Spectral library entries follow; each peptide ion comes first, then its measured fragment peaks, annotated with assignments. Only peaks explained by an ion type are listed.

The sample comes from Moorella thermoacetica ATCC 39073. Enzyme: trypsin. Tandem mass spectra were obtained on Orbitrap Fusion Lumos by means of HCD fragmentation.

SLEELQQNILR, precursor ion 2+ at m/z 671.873
173.129 999 a2
175.119 379 y1
183.113 61 b2-H2O
200.140 65 int(NI-CO)
201.124 443 b2
215.140 67 int(LE-CO)
228.135 63 int(NI)
231.097 112 int(EE-CO)
241.082 69 int(EE-H2O)
242.150 77 int(LQ)
243.135 76 int(LE)
259.093 212 int(EE)
288.203 177 y2
312.157 57 b3-H2O
330.167 162 b3
372.177 94 int(LEE)
401.288 79 y3
441.198 106 b4-H2O
459.209 179 b4
515.331 198 y4
554.285 58 b5-H2O
643.391 461 y5
754.422 156 y6-NH3
771.448 819 y6
884.532 636 y7
1013.575 569 y8
1124.603 106 y9-H2O
1142.617 733 y9
ID confidence: high

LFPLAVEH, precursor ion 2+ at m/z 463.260
110.072 81 imm(H)
120.081 213 imm(F)
156.077 128 y1
233.165 282 a2
261.160 58 b2
267.108 60 y2-H2O
282.181 112 int(PLA)
285.119 74 y2
333.185 272 y6²⁺
381.251 72 int(PLAV)
384.189 63 y3
453.282 93 b4-H2O
455.225 200 y4
471.293 999 b4
510.295 91 int(PLAVE)
568.309 144 y5
665.365 238 y6
ID confidence: high